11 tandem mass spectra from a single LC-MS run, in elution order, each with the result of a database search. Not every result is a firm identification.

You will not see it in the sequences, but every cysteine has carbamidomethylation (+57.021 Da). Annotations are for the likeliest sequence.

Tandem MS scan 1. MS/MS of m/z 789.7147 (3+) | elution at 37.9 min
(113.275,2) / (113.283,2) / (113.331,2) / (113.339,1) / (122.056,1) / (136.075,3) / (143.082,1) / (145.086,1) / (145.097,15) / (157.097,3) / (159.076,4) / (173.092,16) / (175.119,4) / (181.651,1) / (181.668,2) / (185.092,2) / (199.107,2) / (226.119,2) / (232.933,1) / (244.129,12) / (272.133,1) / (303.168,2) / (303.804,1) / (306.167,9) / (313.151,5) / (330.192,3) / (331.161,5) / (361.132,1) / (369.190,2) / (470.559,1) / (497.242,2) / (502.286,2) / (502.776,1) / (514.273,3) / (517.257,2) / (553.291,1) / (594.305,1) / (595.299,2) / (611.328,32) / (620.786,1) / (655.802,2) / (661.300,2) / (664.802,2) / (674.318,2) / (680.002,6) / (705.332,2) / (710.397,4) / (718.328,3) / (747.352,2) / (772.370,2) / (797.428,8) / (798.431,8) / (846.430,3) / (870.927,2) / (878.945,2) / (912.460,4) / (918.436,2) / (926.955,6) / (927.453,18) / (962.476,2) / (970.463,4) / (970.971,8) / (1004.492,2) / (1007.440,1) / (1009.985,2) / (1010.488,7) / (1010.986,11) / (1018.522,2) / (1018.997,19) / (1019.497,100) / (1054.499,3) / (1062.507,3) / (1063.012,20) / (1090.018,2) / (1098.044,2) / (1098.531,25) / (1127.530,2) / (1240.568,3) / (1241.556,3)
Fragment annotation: {"143.082": "int AA", "145.086": "y2^2+", "145.097": "a2", "157.097": "int SP-CO", "159.076": "int AS", "173.092": "b2", "175.119": "y1", "185.092": "int SP", "226.119": "b3-H2O", "244.129": "b3", "272.133": "y2-NH3", "303.168": "a4", "306.167": "y6^2+", "313.151": "b4-H2O", "331.161": "b4", "369.190": "y3-NH3", "497.242": "b6-H2O", "514.273": "y5", "594.305": "y6-NH3", "611.328": "y6", "710.397": "y7", "797.428": "y8", "798.431": "y8 isotope", "912.460": "y9", "918.436": "b19-H2O^2+", "926.955": "y18^2+", "927.453": "b19^2+", "970.463": "y19^2+", "970.971": "y19^2+ isotope", "1009.985": "y20-H2O^2+", "1010.488": "y20-NH3^2+", "1010.986": "y20-NH3^2+ isotope", "1018.997": "y20^2+", "1062.507": "y21^2+", "1098.044": "y22^2+"}
Leading candidate: TAASPSPSRPQSSSNN(+0.98)SVPGAPNR (confidence 95%)
Modified residues: deamidation on N16; Elemental formula: C95H155N33O38; Calculated monoisotopic mass: 2366.1211 Da; Explained intensity: 50%; Source protein: DNA-directed RNA polymerase subunit beta (rpoB, P9WGY9)

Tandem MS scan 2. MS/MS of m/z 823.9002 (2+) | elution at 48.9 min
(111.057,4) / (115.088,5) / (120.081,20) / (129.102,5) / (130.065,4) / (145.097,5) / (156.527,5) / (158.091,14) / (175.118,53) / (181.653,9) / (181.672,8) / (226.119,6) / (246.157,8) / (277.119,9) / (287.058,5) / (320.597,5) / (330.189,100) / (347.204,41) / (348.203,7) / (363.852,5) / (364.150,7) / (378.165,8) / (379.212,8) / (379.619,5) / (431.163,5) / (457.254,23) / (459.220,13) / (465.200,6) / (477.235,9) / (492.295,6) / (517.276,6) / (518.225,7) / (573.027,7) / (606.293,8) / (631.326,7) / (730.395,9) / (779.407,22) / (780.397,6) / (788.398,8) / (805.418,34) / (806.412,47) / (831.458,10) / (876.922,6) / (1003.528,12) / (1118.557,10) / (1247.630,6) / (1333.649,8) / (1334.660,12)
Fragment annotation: {"120.081": "F immonium", "158.091": "y1-NH3", "175.118": "y1", "379.212": "y3", "492.295": "y4", "730.395": "y6", "831.458": "y7", "1003.528": "y9", "1118.557": "y10", "1333.649": "y12", "1334.660": "y12 isotope"}
Leading candidate: SPQSQDTATTHIGFR selected as M+1 (confidence 99%)
Modified residues: none; Elemental formula: C69H108N22O25; Calculated monoisotopic mass: 1644.7856 Da; Explained intensity: 25%; Source protein: Formylglycine-generating enzyme (Rv0712, I6Y8I5)

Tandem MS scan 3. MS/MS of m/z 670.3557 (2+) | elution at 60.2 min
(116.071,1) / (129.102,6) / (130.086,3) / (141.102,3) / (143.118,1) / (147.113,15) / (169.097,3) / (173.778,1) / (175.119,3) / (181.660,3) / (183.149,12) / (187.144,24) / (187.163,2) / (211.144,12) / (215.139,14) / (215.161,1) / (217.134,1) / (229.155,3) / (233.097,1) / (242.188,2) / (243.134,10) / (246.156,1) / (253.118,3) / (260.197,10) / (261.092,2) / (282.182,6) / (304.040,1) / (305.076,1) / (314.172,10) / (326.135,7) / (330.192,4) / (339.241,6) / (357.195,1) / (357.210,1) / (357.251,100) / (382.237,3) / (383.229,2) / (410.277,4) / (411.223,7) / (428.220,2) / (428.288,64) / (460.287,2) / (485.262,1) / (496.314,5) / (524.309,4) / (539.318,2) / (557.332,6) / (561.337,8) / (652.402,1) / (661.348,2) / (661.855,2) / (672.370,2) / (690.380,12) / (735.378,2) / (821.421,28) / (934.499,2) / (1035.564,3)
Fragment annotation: {"175.119": "y1", "246.156": "y2", "460.287": "y4", "561.337": "y5", "672.370": "y6-H2O", "690.380": "y6", "821.421": "y7", "934.499": "y8"}
Leading candidate: M(+15.99)RTLMETTLAR selected as M+1 (confidence 90%)
Modified residues: oxidation on M1; Elemental formula: C54H99N17O18S2; Calculated monoisotopic mass: 1337.6795 Da; Explained intensity: 13%; Source protein: ATP-dependent Clp protease proteolytic subunit 2 (clpP2, P9WPC3)

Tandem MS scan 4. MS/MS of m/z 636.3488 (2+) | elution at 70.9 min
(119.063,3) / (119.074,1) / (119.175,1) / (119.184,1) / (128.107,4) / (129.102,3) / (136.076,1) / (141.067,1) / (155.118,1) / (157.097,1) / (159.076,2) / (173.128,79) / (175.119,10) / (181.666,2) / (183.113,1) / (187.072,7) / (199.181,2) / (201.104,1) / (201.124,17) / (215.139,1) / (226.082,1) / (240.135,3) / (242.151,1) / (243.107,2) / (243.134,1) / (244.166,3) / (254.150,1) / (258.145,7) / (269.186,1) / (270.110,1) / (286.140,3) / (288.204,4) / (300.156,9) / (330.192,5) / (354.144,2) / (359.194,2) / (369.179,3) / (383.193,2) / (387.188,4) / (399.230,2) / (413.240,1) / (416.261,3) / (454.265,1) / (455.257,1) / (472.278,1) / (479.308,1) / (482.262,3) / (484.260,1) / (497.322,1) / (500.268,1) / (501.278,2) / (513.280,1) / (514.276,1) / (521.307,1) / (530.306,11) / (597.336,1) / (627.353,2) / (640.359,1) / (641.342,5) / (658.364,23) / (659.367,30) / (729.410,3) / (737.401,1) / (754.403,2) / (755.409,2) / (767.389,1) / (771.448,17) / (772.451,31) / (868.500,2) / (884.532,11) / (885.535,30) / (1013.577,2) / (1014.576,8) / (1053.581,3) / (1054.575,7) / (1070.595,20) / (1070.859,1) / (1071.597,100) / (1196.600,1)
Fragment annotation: {"129.102": "int VG-CO", "157.097": "int VG", "159.076": "int GE-CO", "173.128": "a2", "175.119": "y1", "183.113": "b2-H2O", "187.072": "int GE", "201.124": "b2", "215.139": "int EL-CO", "240.135": "b3-H2O", "242.151": "int IQ", "243.107": "int QN", "243.134": "int EL", "258.145": "b3", "286.140": "int VGE", "288.204": "y2", "300.156": "int GEL", "359.194": "a4", "369.179": "b4-H2O", "387.188": "b4", "413.240": "int GELI", "416.261": "y3", "472.278": "a5", "482.262": "b5-H2O", "500.268": "b5", "513.280": "y4-NH3", "530.306": "y4", "627.353": "p-NH3^2+", "641.342": "y5-NH3", "658.364": "y5", "659.367": "y5 isotope", "771.448": "y6", "772.451": "y6 isotope", "884.532": "y7", "885.535": "y7 isotope", "1013.577": "y8", "1014.576": "y8 isotope", "1070.595": "y9", "1071.597": "y9 isotope"}
Leading candidate: TVGELIQNQIR selected as M+1 (confidence 90%)
Modified residues: none; Elemental formula: C54H95N17O18; Calculated monoisotopic mass: 1269.7041 Da; Explained intensity: 86%; Source protein: DNA-directed RNA polymerase subunit beta (rpoB, P9WGY9)

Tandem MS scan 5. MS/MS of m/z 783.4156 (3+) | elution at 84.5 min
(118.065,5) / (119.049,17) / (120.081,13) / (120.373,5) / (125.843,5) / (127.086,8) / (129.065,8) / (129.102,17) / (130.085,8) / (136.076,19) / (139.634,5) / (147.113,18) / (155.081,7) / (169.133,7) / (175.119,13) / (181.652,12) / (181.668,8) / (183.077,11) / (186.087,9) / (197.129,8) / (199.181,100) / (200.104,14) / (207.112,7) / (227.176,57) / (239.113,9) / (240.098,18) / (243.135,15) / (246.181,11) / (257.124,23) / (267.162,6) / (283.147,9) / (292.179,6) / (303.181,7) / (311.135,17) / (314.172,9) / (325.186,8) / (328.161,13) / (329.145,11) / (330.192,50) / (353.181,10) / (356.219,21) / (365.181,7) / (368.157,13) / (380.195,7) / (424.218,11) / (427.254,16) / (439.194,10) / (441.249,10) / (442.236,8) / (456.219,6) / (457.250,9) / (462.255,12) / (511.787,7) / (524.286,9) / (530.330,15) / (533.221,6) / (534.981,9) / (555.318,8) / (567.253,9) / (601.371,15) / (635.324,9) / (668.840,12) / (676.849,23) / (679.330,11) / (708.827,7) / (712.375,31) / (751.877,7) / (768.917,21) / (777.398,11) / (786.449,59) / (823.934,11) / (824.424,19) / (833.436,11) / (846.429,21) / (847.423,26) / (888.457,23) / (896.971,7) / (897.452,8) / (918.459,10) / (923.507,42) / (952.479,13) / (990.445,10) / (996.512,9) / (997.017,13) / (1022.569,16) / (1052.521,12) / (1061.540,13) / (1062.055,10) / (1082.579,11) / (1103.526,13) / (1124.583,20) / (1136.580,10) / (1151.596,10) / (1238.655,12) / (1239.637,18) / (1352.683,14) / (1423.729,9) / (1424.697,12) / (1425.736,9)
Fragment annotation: {"129.065": "int AG", "129.102": "y1-H2O", "130.085": "y1-NH3", "147.113": "y1", "186.087": "int AN", "199.181": "a2", "200.104": "int AQ", "227.176": "b2", "243.135": "int LE", "246.181": "y2", "257.124": "int QQ", "311.135": "int EAQ-H2O", "314.172": "int LEA", "328.161": "int AQQ", "329.145": "int EAQ", "356.219": "b3", "427.254": "b4", "441.249": "int QQLA", "456.219": "int AQQQ", "462.255": "y10^2+", "511.787": "y11^2+", "530.330": "y6", "555.318": "b5", "601.371": "y7", "676.849": "y14^2+", "712.375": "y15^2+", "768.917": "y16^2+", "777.398": "p-NH3^3+", "786.449": "y9", "823.934": "y17-H2O^2+", "824.424": "y17-NH3^2+", "888.457": "y18-NH3^2+", "896.971": "y18^2+", "923.507": "y10", "952.479": "y19-NH3^2+", "996.512": "y20^2+", "997.017": "y20^2+ isotope", "1022.569": "y11", "1052.521": "y21-NH3^2+", "1151.596": "y12", "1238.655": "y13", "1352.683": "y14", "1423.729": "y15"}
Leading candidate: LLEAQQQLANSEVHGQAGGGLVK selected as M+1 (confidence 55%) or LLEAQQQ(+0.98)LANSEVHGQAGGGLVK (confidence 25%) or LLEAQQ(+0.98)QLANSEVHGQAGGGLVK (confidence 5%) or none of these (confidence 15%)
Source protein: Nucleoid-associated protein Rv3716c (Rv3716c, P9WNR9)

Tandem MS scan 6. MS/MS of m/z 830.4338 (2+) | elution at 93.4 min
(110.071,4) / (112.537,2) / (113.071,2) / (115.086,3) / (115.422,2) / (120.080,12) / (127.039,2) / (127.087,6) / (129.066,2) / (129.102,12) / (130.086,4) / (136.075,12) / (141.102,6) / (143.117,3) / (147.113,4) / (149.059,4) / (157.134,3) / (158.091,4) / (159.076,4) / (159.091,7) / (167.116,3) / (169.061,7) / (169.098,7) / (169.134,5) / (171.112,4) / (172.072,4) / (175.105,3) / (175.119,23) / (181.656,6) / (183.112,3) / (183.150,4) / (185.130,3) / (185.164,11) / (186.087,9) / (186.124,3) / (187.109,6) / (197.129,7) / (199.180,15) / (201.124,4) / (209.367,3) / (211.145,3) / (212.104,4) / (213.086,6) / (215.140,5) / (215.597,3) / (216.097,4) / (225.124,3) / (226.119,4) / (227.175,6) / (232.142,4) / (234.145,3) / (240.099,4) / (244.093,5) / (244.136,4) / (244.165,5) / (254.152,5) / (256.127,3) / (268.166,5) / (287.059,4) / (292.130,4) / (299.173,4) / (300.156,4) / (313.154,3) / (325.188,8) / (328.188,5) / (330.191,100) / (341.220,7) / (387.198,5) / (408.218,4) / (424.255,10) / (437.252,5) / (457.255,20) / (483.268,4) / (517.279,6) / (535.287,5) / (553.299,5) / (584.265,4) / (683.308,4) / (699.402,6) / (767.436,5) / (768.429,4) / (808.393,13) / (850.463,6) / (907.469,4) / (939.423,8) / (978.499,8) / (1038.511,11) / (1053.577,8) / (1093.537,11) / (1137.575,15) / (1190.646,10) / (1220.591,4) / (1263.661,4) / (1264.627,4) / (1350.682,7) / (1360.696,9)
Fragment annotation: {"158.091": "a2", "169.061": "b2-NH3", "175.119": "y1", "186.087": "b2", "299.173": "b3", "517.279": "y5-H2O", "535.287": "y5", "808.393": "y7", "907.469": "y8", "978.499": "y9", "1093.537": "y10", "1263.661": "y12", "1360.696": "y13"}
Leading candidate: ANLPAVDAVLCSTATR selected as M+1 (confidence 99%)
Modified residues: only the fixed ones; Elemental formula: C69H119N21O24S; Calculated monoisotopic mass: 1657.8458 Da; Explained intensity: 16%; Source protein: Uncharacterized protein Rv1276c (Rv1276c, P9WGF9)

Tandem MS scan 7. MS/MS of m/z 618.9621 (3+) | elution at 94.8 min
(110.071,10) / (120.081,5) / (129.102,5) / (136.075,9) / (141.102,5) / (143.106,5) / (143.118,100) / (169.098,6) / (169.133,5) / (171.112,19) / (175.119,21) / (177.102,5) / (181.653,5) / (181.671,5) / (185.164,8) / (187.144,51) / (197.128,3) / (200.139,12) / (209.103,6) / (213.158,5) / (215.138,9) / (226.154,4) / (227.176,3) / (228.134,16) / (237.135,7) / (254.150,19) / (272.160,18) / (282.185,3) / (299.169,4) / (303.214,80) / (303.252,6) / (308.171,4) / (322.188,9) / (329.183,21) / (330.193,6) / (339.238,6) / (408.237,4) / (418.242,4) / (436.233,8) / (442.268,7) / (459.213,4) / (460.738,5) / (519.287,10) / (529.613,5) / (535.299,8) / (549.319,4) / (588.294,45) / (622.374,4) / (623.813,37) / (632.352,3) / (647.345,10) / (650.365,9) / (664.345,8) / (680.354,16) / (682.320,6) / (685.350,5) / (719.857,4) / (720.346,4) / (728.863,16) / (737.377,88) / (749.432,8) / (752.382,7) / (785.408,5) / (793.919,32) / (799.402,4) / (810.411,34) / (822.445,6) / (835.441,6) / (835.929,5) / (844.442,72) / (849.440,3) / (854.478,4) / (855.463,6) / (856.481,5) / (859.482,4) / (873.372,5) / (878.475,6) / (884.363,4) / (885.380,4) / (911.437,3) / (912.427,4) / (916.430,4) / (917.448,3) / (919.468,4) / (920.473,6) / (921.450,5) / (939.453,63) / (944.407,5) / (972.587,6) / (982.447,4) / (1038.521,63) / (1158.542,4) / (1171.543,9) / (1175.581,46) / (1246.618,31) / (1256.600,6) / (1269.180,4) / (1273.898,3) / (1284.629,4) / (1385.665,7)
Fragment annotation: nothing assigned
Leading candidate: unidentified

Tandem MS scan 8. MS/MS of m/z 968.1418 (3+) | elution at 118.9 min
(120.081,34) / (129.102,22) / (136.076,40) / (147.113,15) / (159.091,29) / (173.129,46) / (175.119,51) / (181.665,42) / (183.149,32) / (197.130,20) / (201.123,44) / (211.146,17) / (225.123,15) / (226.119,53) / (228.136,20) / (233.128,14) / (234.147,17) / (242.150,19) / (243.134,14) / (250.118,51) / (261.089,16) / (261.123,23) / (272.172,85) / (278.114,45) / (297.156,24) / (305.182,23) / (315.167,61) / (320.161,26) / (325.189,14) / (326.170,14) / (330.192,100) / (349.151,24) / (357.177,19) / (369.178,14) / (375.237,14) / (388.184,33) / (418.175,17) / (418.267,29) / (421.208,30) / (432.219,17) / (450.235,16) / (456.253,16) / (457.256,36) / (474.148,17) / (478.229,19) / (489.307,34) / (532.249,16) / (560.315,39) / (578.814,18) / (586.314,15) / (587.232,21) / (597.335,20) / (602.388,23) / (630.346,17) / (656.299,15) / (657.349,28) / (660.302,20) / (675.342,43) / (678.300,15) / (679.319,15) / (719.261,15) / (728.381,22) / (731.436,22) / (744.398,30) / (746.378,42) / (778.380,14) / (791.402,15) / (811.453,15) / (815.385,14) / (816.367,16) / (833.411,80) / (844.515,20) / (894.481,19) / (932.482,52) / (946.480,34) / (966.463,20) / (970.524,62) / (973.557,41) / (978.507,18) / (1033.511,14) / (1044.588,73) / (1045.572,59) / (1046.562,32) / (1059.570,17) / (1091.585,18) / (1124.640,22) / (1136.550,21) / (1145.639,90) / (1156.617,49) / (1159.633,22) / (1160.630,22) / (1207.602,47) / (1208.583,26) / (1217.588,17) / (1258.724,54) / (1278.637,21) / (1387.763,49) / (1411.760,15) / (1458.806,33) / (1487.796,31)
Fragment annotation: {"175.119": "y1", "375.237": "y3", "474.148": "b4", "560.315": "y5", "587.232": "b5", "675.342": "y6", "746.378": "y7", "833.411": "y8", "932.482": "y9", "1045.572": "y10"}
Leading candidate: DNDELVGAVLCSAGDDLLLVSAN(+0.98)GQSIR (confidence 90%)
Modified residues: deamidation on N23; Elemental formula: C120H200N34O47S; Calculated monoisotopic mass: 2901.4026 Da; Explained intensity: 14%; Source protein: DNA gyrase subunit A (gyrA, P9WG47)

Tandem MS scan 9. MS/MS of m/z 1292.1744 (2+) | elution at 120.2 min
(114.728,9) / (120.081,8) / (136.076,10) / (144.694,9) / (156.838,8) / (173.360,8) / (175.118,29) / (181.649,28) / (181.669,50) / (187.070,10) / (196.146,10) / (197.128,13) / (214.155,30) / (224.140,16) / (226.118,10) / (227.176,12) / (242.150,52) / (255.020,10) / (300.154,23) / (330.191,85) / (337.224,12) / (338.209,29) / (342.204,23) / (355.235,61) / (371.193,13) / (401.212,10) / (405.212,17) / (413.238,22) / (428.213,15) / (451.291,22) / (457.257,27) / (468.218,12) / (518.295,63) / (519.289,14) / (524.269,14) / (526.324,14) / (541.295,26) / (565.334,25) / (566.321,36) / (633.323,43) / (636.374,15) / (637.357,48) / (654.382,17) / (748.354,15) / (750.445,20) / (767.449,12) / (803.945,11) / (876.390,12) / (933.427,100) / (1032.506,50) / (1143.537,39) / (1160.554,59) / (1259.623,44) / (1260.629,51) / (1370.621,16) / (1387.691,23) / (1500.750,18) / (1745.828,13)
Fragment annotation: {"175.118": "y1", "187.070": "int DA", "214.155": "a2", "224.140": "b2-H2O", "227.176": "int LL", "242.150": "b2", "300.154": "int LDA", "337.224": "b3-H2O", "338.209": "b3-NH3", "342.204": "int LLD", "355.235": "b3", "371.193": "int ELQ", "405.212": "y3", "413.238": "int LLDA", "451.291": "b4-NH3", "518.295": "y4", "565.334": "b5-H2O", "566.321": "b5-NH3", "633.323": "y5", "636.374": "b6-H2O", "637.357": "b6-NH3", "654.382": "b6", "748.354": "y6", "750.445": "b7-NH3", "876.390": "y7", "933.427": "y8", "1032.506": "y9", "1143.537": "y10-NH3", "1160.554": "y10", "1259.623": "y11", "1260.629": "y11 isotope", "1387.691": "y12", "1500.750": "y13"}
Leading candidate: QLLLDALADELQVQVGQDDLTER selected as M+1 (confidence 99%)
Modified residues: none; Elemental formula: C110H184N30O41; Calculated monoisotopic mass: 2581.3235 Da; Explained intensity: 70%; Source protein: Trigger factor (tig, P9WG55)

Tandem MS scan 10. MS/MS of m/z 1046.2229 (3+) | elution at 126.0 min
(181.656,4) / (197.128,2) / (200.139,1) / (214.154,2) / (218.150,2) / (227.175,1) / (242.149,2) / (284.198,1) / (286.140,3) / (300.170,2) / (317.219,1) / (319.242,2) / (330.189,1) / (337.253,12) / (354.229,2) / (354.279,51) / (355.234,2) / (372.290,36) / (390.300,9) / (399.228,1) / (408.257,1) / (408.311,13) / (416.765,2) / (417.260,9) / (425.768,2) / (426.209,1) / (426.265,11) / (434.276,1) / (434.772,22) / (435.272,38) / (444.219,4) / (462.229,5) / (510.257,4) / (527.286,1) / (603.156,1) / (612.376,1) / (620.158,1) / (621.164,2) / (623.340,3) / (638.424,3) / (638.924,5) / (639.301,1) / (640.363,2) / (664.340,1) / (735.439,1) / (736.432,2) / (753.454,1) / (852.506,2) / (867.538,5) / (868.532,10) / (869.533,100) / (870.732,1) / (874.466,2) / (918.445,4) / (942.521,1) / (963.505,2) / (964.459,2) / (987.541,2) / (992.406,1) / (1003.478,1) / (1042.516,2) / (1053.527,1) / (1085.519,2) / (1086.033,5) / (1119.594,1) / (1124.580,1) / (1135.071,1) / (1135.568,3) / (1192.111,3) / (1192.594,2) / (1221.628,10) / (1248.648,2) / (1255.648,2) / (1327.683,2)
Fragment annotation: {"200.139": "y2-H2O", "214.154": "a2", "218.150": "y2", "242.149": "b2", "317.219": "y3", "355.234": "b3", "510.257": "b5-NH3", "527.286": "b5", "612.376": "a6", "623.340": "b6-NH3", "640.363": "b6", "735.439": "b7-H2O", "736.432": "b7-NH3", "753.454": "b7", "874.466": "y9", "987.541": "y10", "1042.516": "y21^2+", "1086.033": "y22^2+", "1135.568": "y23^2+", "1192.111": "y24^2+", "1248.648": "y25^2+", "1255.648": "y12"}
Leading candidate: QLLDGLLLVSGNDAAN(+0.98)TLAHMLGGQDVTVAK selected as M+1 (confidence 35%) or QLLDGLLLVSGN(+0.98)DAANTLAHMLGGQDVTVAK selected as M+1 (confidence 35%) or QLLDGLLLVSGNDAANTLAHMLGGQDVTVAK selected as M+2 (confidence 20%)
A deamidated peptide is hard to tell from a heavier isotope of the unmodified one.
Source protein: D-alanyl-D-alanine carboxypeptidase DacB2 (dacB2, I6Y204)

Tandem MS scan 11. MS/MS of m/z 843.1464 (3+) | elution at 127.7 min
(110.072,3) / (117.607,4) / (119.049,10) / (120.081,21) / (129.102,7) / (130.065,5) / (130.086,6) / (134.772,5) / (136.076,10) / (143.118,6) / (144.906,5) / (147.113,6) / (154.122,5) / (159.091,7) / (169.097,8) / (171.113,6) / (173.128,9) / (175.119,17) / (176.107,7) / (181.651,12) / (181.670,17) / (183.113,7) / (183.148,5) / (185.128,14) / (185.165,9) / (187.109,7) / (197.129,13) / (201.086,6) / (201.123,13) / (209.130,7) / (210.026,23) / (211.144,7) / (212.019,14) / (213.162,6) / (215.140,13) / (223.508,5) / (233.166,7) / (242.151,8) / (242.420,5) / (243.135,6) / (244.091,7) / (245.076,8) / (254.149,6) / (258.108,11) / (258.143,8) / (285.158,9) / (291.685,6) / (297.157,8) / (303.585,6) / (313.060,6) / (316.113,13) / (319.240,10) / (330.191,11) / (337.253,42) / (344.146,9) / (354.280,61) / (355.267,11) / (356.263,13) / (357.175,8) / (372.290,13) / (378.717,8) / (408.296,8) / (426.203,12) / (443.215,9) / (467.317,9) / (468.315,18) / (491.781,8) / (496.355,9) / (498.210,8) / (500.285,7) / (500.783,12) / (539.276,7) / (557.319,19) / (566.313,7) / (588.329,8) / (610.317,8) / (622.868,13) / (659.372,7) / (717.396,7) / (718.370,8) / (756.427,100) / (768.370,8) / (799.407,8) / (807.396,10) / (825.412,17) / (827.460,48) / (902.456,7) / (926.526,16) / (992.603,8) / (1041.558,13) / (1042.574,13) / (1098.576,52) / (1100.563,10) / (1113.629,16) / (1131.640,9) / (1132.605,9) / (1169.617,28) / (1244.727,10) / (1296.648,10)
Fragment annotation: {"120.081": "F immonium", "129.102": "y1-H2O", "130.086": "y1-NH3", "147.113": "y1", "201.123": "y2-NH3", "242.151": "int GLA", "244.091": "int AGD", "258.143": "int TVG", "297.157": "int PAQ", "330.191": "y6^2+", "357.175": "int LAGD", "378.717": "y7^2+", "500.285": "b5-H2O", "588.329": "y5", "610.317": "int PAQELA", "659.372": "y6", "717.396": "b7", "756.427": "y7", "827.460": "y8", "926.526": "y9", "1041.558": "y10", "1098.576": "y11", "1113.629": "b11-H2O", "1131.640": "b11", "1169.617": "y12", "1244.727": "b12"}
Leading candidate: FTVGLAQITSLLLAGDVAPAQELAK selected as M+1 (confidence 99%)
Modified residues: none; Elemental formula: C115H192N28O35; Calculated monoisotopic mass: 2525.4105 Da; Explained intensity: 37%; Source protein: AAA+ ATPase domain-containing protein (Rv1204c, O05305)

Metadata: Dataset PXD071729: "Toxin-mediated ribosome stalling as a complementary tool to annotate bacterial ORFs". Biological source: Mycobacterium tuberculosis H37Rv. The proteins were cleaved with trypsin. The data come from Orbitrap Eclipse.